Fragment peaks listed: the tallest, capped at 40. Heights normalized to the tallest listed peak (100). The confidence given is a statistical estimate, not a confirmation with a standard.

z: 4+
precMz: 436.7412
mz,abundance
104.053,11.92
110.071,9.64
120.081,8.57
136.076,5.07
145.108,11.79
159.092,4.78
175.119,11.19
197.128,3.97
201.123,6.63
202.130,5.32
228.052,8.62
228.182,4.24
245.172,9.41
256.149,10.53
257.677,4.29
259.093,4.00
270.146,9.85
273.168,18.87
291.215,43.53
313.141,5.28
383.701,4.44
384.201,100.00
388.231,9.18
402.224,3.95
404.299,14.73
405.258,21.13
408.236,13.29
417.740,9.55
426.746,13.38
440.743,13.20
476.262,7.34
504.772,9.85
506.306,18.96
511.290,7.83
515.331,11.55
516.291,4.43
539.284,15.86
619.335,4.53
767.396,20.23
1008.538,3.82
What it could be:
#1 [iTRAQ4plex]-WAHLDIAGVMTNK[iTRAQ4plex] (prob. 99%)
Modified residues: an iTRAQ 4-plex tag on the N-terminus and an iTRAQ 4-plex tag on K13; Calculated mass: 1742.9381 Da; Mass error: -1.4 ppm; Neutral mass: 1742.936 Da; Order taken from the database: W1-A2, L4-D5, V9-M10
Peak labels: 104.053 = imm(M) | 110.071 = imm(H) | 145.108 = intact tag | 159.092 = imm(W) | 270.146 = b3++ | 291.215 = y1 | 384.201 = b5++ | 388.231 = y2-NH3 | 402.224 = b2 | 405.258 = y2 | 440.743 = b6++ | 476.262 = b7++ | 504.772 = b8++ | 506.306 = y3 | 511.290 = a3 | 539.284 = b3 | 619.335 = y4-H2O | 767.396 = b5 | 1008.538 = b8

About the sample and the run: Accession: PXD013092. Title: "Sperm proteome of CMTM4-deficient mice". The sample derives from Mus musculus. Experimental condition: material: sperm; itraq mix: Cmtm4 knockout and wild type. Proteins were subjected to digestion with trypsin. The spectra were recorded on Q Exactive.